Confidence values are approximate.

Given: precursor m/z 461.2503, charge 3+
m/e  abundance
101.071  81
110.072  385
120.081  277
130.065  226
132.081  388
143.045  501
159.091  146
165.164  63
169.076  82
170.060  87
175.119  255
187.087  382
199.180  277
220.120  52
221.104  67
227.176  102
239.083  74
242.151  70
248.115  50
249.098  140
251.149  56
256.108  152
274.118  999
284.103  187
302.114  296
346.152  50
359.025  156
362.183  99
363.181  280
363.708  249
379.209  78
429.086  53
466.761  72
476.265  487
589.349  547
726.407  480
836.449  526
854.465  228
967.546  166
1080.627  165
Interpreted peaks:
175.119	y1 +R
363.181	y3 +GM
476.265	y4 +L
589.349	y5 +L
726.407	y6 +H
363.708	y6++
854.465	y7 +Q
967.546	y8 +L
1080.627	y9 +L
302.114	b2 +DW
346.152	y3-NH3
284.103	b2-H2O
274.118	a2
199.180	int(LL-CO)
227.176	int(LL)
242.151	int(LQ)
251.149	int(HL)
379.209	int(LQH)
101.071	Q immonium
110.072	H immonium
159.091	W immonium
Shortlist: {"DWLLQHLLGMR": 0.99}
Modifications: none | Calculated monoisotopic mass: 1380.7336 Da | Share of listed intensity explained: 62% | Backbone bonds with an ion: 8 of 10 | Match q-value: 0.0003 | Neutral mass: 1380.729 Da

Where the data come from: Cleaved with trypsin. Instrument of acquisition: Q Exactive. Multiply charged fragments may be listed at their singly charged m/z, since the data were charge-deconvoluted.